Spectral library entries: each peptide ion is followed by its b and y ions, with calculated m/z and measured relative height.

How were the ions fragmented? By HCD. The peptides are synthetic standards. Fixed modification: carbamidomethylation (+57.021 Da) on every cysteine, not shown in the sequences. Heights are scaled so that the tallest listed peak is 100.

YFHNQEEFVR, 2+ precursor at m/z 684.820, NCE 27
175.119=7 "y1"
311.139=2 "b2"
421.256=3 "y3"
448.198=16 "b3"
529.754=100 "y8(2+)"
550.298=4 "y4"
562.241=4 "b4"
603.289=15 "y9(2+)"
679.341=6 "y5"
690.299=1 "b5"
807.400=12 "y6"
819.342=1 "b6"
921.442=32 "y7"
948.385=1 "b7"
1058.501=15 "y8"
1095.453=2 "b8"
1194.521=2 "b9"

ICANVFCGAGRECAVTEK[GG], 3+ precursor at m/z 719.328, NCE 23
246.127=8 "y3(2+)"
261.156=29 "y1"
274.122=44 "b2"
345.159=9 "b3"
390.198=11 "y2"
459.202=5 "b4"
491.246=27 "y3"
558.270=10 "b5"
582.277=2 "y9(2+)"
590.314=5 "y4"
646.307=5 "y11(2+)"
661.352=3 "y5"
668.300=3 "b12(2+)"
705.339=2 "b6"
726.322=12 "y12(2+)"
783.834=7 "b14(2+)"
799.856=47 "y13(2+)"
821.382=2 "y6"
833.368=10 "b15(2+)"
849.390=17 "y14(2+)"
883.892=5 "b16(2+)"
906.412=27 "y15(2+)"
941.930=100 "y16(2+)"
948.414=4 "b17(2+)"
1021.946=42 "y17(2+)"
1291.606=2 "y11"
1598.705=2 "y13"

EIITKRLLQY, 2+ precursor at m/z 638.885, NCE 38
182.081=12 "y1"
243.134=49 "b2"
310.140=5 "y2"
356.218=3 "b3"
410.756=1 "y6(2+)"
427.777=2 "b7(2+)"
484.319=2 "b8(2+)"
517.821=8 "y8(2+)"
548.348=4 "b9(2+)"
574.364=3 "y9(2+)"
692.409=20 "y5"
741.462=14 "b6"
820.504=31 "y6"
854.546=12 "b7"
921.552=100 "y7"
967.630=6 "b8"
1034.636=76 "y8"
1095.688=2 "b9"
1147.720=2 "y9"

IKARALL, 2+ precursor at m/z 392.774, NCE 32
132.102=9 "y1"
242.186=1 "b2"
245.186=2 "y2"
270.684=1 "b5(2+)"
313.223=11 "b3"
327.227=2 "b6(2+)"
336.232=21 "y6(2+)"
469.325=2 "b4"
472.324=5 "y4"
540.362=9 "b5"
543.361=100 "y5"
653.446=5 "b6"
671.456=69 "y6"